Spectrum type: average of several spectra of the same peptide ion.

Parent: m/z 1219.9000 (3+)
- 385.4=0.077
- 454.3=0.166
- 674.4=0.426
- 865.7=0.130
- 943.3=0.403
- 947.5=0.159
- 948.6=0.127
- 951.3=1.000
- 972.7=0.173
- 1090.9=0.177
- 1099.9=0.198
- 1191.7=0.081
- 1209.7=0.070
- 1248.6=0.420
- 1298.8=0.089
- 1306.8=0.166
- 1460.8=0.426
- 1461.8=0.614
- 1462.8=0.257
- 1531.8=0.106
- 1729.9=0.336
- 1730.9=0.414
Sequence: REVAAFLGQTSHETTGGWPTAPDGPFSWGYC(cam)FK
Probability: 90%
PTMs: carbamidomethylation on C31
Calculated mass: 3656.6783 Da
Intensity explained: 55%
Assignments: 454.3: y3 +C(cam)FK, 947.5: y7, 1191.7: y9 +PF, 1248.6: y10 +G, 1460.8: y12 +PD, 1531.8: y13 +A, 1729.9: y15 +PT, 865.7: y15 2+, 385.4: b3 +REV, 972.7: b9, 1099.9: b21 2+, 1090.9: b21-H2O 2+, 674.4: y5 or b6, 1730.9: y15 M+1

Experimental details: The sample comes from Zea mays. MS2 fragmentation method: HCD. Fragment masses are of low resolution, good to about 0.5 m/z.